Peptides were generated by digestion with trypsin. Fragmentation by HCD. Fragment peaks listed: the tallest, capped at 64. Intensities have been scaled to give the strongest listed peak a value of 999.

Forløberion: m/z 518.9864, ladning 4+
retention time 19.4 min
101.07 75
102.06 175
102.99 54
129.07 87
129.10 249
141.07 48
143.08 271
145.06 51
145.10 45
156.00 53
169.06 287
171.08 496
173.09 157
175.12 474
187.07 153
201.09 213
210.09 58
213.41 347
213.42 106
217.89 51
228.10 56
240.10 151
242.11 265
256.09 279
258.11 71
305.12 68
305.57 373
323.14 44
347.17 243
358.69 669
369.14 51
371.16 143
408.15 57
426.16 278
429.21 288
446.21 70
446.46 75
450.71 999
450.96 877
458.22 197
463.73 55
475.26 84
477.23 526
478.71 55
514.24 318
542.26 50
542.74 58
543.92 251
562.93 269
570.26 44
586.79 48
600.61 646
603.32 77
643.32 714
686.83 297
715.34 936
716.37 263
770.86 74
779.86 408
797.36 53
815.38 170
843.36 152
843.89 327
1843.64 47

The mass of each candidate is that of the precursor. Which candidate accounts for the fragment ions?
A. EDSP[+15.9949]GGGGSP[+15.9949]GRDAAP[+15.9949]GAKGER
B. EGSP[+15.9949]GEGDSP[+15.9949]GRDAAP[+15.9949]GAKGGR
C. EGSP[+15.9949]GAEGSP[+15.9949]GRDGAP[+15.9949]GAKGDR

Answer: C (EGSP[+15.9949]GAEGSP[+15.9949]GRDGAP[+15.9949]GAKGDR). b and y ions matched to peaks: 1 for A, 7 for B and 20 for C.

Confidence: high
Assigned peaks: 101.07 -> int(GA-CO) | 102.06 -> a(1)+ | 129.07 -> int(GA) | 143.08 -> int(P[+15.9949]G-CO) | 145.06 -> int(GS) | 169.06 -> b(2)-H2O+ | 171.08 -> int(P[+15.9949]G) | 173.09 -> int(SP[+15.9949]-CO) | 175.12 -> y(1)+ | 187.07 -> b(2)+ | 201.09 -> int(SP[+15.9949]) | 240.10 -> int(GSP[+15.9949]-H2O) | 242.11 -> int(P[+15.9949]GA) | 256.09 -> b(3)-H2O+ | 258.11 -> int(GSP[+15.9949]) | 347.17 -> y(3)+ | 358.69 -> y(7)++ | 369.14 -> b(4)-H2O+ | 371.16 -> int(P[+15.9949]GAE) | 426.16 -> b(5)-H2O+ | 429.21 -> y(13)+++ | 450.71 -> y(19)++++ | 450.96 -> y(19)++++ M+1 | 458.22 -> y(14)+++ | 475.26 -> y(4)+ | 477.23 -> y(15)+++ | 543.92 -> y(17)+++ | 562.93 -> y(18)+++ | 570.26 -> int(P[+15.9949]GRDGA) | 586.79 -> y(12)++ | 600.61 -> y(19)+++ | 603.32 -> y(6)+ | 643.32 -> y(13)++ | 686.83 -> y(14)++ | 715.34 -> y(15)++ | 716.37 -> y(7)+ | 770.86 -> y(16)-H2O++ | 779.86 -> y(16)++ | 815.38 -> y(17)++ | 843.89 -> y(18)++